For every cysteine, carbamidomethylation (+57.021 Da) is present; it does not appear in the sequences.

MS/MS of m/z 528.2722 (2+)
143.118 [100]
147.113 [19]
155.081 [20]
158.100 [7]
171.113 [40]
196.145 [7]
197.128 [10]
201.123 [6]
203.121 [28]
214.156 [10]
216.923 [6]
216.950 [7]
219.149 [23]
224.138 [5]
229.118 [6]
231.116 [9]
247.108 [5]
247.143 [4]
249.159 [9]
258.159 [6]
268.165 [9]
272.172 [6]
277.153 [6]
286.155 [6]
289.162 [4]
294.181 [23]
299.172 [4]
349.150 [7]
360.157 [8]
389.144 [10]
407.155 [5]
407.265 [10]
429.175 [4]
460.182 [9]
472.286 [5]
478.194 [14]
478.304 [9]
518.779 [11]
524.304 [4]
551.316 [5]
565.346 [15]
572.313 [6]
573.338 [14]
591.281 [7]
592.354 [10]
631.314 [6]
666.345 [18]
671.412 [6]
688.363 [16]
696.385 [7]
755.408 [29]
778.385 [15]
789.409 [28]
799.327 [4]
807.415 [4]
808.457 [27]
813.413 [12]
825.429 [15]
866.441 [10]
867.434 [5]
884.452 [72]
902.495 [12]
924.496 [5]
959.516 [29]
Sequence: MVEMPLAHK - very likely, 85%
Mods: none
Molecular formula: C46H78N12O12S2
Precursor mass error: -0.5 ppm
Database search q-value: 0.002
Protein match: Serpin H1 (SERPINH1, Q2KJH6)
Location: 255-263
Taxon: Bos taurus
Observed mass: 1054.530 Da
Peptide ends: one end was not made by the enzyme
Order taken from the database: P5-H8
Matched peaks:
203.121 a2
147.113 y1
825.429 y7
565.346 y5
231.116 b2
360.157 b3
696.385 y6
924.496 y8
807.415 y7-H2O

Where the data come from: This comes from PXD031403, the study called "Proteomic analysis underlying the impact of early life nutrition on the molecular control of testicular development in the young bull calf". Sampled organism(s): Bos taurus. Peptides were produced with trypsin as the protease. The mass spectrometer used was Q Exactive, with HCD as the fragmentation method.